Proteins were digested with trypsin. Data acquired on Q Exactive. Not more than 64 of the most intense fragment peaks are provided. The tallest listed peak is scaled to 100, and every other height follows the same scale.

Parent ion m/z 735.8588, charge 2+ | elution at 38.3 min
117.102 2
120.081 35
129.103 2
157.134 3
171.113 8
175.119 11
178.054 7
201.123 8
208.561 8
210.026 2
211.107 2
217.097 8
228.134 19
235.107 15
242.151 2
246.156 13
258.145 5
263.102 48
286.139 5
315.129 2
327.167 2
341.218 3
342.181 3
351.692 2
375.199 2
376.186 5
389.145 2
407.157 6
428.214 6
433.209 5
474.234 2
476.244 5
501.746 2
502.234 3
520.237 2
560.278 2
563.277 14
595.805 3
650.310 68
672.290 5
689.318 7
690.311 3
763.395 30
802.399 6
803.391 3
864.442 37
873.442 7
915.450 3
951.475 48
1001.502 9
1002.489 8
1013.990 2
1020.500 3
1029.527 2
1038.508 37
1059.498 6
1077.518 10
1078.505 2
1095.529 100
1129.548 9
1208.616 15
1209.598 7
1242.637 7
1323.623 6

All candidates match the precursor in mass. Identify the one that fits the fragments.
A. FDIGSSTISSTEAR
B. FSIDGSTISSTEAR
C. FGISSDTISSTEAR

Option: A; peptide: FDIGSSTISSTEAR.

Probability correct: 0.99
What each peak is: immonium F 120.081, int. IG 171.113, y1 175.119, int. IS 201.123, a2 235.107, y2 246.156, int. IGS 258.145, b2 263.102, int. DIG 286.139, y3 375.199, b3 376.186, b4 433.209, y4 476.244, b5-H2O 502.234, b5 520.237, y5 563.277, y12-H2O++ 595.805, y6 650.310, b7-H2O 690.311, y7 763.395, b8-H2O 803.391, y8 864.442, y9 951.475, y10-H2O 1020.500, y10 1038.508, y11-H2O 1077.518, b11-H2O 1078.505, y11 1095.529, y12 1208.616